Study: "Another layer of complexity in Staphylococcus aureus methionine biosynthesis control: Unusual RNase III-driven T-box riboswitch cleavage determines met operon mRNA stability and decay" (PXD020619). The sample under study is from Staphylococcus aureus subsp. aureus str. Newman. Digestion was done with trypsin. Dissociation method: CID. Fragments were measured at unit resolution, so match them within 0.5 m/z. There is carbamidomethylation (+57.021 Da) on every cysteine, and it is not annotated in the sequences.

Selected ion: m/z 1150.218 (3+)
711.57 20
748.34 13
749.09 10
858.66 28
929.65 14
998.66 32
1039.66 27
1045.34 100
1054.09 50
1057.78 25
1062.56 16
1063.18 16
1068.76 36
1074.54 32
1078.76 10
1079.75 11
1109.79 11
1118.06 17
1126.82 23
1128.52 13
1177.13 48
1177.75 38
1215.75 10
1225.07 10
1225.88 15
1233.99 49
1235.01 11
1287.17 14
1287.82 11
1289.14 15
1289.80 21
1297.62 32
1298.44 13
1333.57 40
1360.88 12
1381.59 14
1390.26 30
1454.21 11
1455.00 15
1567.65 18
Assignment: EVSPEELAQLTQQGGNHSAEQSAQAFQQAAQR(+10.01)
Confidence: 90%
Monoisotopic mass: 3447.6279 Da
Matched intensity: 49%
Cleavages seen: 15 of 31
Precursor neutral mass: 3447.632 Da
Ions assigned: 1233.99 [y_23++], 1177.13 [y_22++], 1333.57 [y_25++], 1297.62 [y_24++], 1074.54 [y_30+++], 998.66 [y_19++], 858.66 [y_7], 1039.66 [y_9-H2O or y_29-H2O+++], 1057.78 [y_9], 1126.82 [y_21++], 711.57 [y_6], 1567.65 [y_29++], 1062.56 [y_20++], 929.65 [y_8], 1128.52 [y_10], 1360.88 [b_26-H2O++], 1079.75 [b_10-NH3], 1215.75 [y_11], 1078.76 [b_10-H2O]